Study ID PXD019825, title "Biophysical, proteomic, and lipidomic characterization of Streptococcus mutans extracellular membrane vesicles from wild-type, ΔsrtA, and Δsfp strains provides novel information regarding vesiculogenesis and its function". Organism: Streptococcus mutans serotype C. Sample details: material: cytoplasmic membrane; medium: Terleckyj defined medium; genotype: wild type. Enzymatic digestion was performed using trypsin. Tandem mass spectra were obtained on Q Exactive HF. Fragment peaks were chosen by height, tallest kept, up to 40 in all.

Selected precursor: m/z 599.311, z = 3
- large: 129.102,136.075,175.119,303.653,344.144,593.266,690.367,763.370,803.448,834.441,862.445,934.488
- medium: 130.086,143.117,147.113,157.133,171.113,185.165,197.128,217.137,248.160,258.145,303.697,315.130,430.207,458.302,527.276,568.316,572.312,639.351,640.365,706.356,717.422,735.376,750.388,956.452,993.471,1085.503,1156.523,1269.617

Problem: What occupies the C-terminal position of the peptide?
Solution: K = lysine.

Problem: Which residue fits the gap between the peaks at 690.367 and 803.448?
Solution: The gap amounts to 113.081; the matching residue is leucine or isoleucine (L/I) at residue mass 113.084.

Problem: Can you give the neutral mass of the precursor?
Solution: With 1.00728 as the proton mass, (m/z − 1.00728) × 3 = 1794.911 Da.

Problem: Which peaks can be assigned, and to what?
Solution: 129.102: y1-H2O; 130.086: y1-NH3; 136.075: imm. Y; 143.117: internal IG-CO; 147.113: y1; 171.113: internal IG; 248.160: y2; 344.144: internal IDD; 430.207: b4; 593.266: b5; 690.367: y6; 706.356: b6; 735.376: a7; 763.370: b7; 803.448: y7; 834.441: a8; 862.445: b8; 934.488: y8; 993.471: b9

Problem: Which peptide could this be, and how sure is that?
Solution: RSDAYIGVMIDDLVTK
Estimated confidence: 99%

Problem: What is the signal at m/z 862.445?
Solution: mz=862.445; ion=b8; description=the first 8 residues (RSDAYIGV), charge 1+

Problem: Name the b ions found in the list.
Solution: b4, b5, b6, b7, b8 and b9.

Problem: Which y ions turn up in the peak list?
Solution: y1, y2, y6, y7 and y8.

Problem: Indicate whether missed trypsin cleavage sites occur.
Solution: No cut occurred after R1, so the count is 1.